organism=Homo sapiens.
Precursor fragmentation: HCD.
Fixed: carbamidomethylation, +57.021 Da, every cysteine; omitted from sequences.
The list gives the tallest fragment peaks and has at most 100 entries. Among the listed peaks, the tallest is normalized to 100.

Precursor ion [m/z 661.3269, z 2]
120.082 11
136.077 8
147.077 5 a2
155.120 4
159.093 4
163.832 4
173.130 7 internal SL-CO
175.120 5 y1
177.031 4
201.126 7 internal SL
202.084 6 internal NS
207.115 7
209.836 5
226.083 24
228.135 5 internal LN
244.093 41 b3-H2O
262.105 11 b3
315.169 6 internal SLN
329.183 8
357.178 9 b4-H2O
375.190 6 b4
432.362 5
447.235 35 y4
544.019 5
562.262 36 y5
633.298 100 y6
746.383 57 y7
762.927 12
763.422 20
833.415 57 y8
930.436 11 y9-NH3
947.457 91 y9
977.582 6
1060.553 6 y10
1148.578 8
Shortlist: {"SSSLNSLADSNAR": "99%"}
PTMs: none
Formula: C51H88N18O23
Calculated mass: 1320.6270 Da
Precursor error: +9.3 ppm
Source protein: Metastasis-associated protein MTA2 (MTA2, O94776)
Protein positions: 52-64
Taxon: Homo sapiens